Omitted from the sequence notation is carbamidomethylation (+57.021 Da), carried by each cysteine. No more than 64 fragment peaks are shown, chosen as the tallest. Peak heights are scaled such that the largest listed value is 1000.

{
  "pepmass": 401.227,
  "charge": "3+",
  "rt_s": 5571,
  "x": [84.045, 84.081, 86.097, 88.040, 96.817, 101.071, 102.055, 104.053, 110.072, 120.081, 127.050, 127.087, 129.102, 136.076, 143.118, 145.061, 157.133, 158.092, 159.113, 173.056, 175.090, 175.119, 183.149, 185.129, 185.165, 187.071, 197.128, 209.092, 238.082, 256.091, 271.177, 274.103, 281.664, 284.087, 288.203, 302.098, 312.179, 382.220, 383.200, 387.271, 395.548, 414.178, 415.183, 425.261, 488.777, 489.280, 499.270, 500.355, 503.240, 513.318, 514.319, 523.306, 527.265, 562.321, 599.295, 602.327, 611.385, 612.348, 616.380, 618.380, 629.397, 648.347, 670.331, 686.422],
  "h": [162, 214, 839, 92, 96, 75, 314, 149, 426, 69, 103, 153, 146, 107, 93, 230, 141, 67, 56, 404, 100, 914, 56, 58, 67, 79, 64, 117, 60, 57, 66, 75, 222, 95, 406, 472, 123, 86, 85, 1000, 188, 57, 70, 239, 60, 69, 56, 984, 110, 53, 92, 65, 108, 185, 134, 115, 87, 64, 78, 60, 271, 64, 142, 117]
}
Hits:
#1 KN(-nh3)GMLLHIHR (75%)
#2 other (25%)
Observed mass: 1200.659 Da
Fragment assignments:
175.119,y(1)
312.179,y(2)
425.261,y(3)
562.321,y(4)
281.664,y(4)^2
488.777,y(8)^2
414.178,b(4)
527.265,b(5)
158.092,y(1)-NH3
209.092,b(2)-NH3
499.270,a(5)
395.548,precursor-NH3^3
84.081,imm. K-NH3
86.097,imm. L/I
104.053,imm. M
110.072,imm. H
489.280,y(8)^2 isotope

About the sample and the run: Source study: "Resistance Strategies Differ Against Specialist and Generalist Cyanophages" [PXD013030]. Sample conditions: organism: Synechococcus; treatment: uninfected. Protease for the digest: trypsin. MS instrument: Q Exactive | fragmentation: HCD.